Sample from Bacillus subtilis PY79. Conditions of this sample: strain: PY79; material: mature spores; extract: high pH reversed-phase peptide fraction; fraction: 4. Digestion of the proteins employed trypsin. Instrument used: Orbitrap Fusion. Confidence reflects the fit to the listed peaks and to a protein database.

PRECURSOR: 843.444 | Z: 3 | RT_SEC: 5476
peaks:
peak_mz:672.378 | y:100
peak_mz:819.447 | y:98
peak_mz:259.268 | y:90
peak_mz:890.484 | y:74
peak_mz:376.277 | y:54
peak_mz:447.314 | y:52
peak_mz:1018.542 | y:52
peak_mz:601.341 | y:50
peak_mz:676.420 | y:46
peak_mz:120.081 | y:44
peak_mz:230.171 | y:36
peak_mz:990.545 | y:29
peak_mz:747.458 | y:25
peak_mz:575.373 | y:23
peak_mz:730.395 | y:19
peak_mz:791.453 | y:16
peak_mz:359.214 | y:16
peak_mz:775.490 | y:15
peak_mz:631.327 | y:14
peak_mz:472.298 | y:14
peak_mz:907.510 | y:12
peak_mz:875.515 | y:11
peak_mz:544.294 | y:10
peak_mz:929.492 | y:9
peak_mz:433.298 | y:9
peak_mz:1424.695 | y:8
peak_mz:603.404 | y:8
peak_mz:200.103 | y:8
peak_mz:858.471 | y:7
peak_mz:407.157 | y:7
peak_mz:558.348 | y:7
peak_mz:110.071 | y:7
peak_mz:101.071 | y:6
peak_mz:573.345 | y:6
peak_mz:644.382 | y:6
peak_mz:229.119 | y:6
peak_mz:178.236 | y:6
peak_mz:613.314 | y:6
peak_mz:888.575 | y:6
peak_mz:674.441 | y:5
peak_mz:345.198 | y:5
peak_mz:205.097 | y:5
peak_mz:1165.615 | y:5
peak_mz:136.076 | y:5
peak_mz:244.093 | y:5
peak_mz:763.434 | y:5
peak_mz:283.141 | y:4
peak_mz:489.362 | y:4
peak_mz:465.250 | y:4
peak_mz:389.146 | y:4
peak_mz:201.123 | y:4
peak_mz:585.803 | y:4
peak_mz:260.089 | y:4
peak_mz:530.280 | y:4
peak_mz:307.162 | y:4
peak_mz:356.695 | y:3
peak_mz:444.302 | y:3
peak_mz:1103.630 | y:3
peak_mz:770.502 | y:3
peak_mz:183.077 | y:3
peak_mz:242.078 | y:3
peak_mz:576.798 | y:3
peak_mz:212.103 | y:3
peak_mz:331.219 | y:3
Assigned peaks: imm(Q) 101.071 | imm(F) 120.081 | internal AQ 200.103 | internal DL-CO 201.123 | internal FG 205.097 | internal DL 229.119 | whole tag 230.171 | internal GSD-H2O 242.078 | internal DQ 244.093 | internal GSD 260.089 | a1 331.219 | b1 359.214 | y1 376.277 | internal FGSD 407.157 | a2 444.302 | y2 447.314 | b2 472.298 | y3-NH3 558.348 | a3 573.345 | y3 575.373 | b3 601.341 | a4 644.382 | b4 672.378 | y4 676.420 | y5 747.458 | a5 791.453 | b5 819.447 | y6 875.515 | b6 890.484 | y7 990.545 | b7 1018.542 | y8 1103.630 | b8 1165.615 | b11 1424.695
Sequence: (+229.16)-ELEAFAQFGSDLDQATQAK(+229.16) at M+1
Reliability: 99%
Other candidates: n/a
PTMs: a TMT 6/10/11-plex tag on the N-terminus and a TMT 6/10/11-plex tag on K19
Calculated monoisotopic mass: 2526.3008 Da
Share of listed intensity explained: 75%
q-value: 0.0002
Source protein: ATP synthase subunit alpha (atpA, P37808)
Species: Bacillus subtilis
Measured neutral mass: 2527.310 Da (M+1 peak)